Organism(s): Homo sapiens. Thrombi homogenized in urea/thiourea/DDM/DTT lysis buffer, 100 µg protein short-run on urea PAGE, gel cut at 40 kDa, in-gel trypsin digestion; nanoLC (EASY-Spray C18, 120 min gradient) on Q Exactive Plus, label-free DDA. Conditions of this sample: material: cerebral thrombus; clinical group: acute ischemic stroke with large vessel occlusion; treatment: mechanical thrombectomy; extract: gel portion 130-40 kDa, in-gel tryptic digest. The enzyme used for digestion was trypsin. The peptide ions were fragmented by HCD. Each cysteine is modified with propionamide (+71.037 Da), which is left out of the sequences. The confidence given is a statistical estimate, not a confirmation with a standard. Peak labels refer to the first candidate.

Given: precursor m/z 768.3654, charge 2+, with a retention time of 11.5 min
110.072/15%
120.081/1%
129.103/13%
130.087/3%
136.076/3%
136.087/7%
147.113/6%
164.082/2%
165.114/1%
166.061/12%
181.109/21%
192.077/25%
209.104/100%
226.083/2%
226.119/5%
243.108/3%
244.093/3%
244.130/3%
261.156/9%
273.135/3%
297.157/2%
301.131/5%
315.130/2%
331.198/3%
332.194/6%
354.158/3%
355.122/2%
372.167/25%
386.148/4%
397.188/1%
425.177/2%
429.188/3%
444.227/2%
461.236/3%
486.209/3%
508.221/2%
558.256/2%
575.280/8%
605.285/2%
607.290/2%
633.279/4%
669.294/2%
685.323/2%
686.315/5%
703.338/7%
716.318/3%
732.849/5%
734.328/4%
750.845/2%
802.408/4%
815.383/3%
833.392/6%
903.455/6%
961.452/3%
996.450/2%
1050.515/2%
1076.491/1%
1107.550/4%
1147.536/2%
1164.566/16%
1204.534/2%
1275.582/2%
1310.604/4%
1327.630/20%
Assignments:
147.113: y(1) +K
261.156: y(2) +N
332.194: y(3) +A
461.236: y(4) +E
575.280: y(5) +N
703.338: y(6) +Q
802.408: y(7) +V
903.455: y(8) +T
1050.515: y(9) +F
1107.550: y(10) +G
1164.566: y(11) +G
1327.630: y(12) +Y
732.849: y(13)++ +H
209.104: b(2) +AH
372.167: b(3) +Y
429.188: b(4) +G
486.209: b(5) +G
633.279: b(6) +F
734.328: b(7) +T
833.392: b(8) +V
961.452: b(9) +Q
1204.534: b(11) +NE
1275.582: b(12) +A
129.103: y(1)-H2O
130.087: y(1)-NH3
244.130: y(2)-NH3
558.256: y(5)-NH3
685.323: y(6)-H2O
686.315: y(6)-NH3
1147.536: y(11)-NH3
1310.604: y(12)-NH3
354.158: b(3)-H2O
716.318: b(7)-H2O
815.383: b(8)-H2O
181.109: a(2)
605.285: a(6)
226.083: internal NE-H2O
243.108: internal QN
244.093: internal NE
273.135: internal HY-CO
301.131: internal HY
315.130: internal NEA
110.072: imm H
120.081: imm F
136.076: imm Y
Ranking:
  AHYGGFTVQNEANK | 99%
Mods: none
Chemical formula: C67H98N20O22
Intensity explained: 82%
Bonds covered: 13 of 13
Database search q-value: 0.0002
Taxon: Homo sapiens
Neutral mass: 1534.716 Da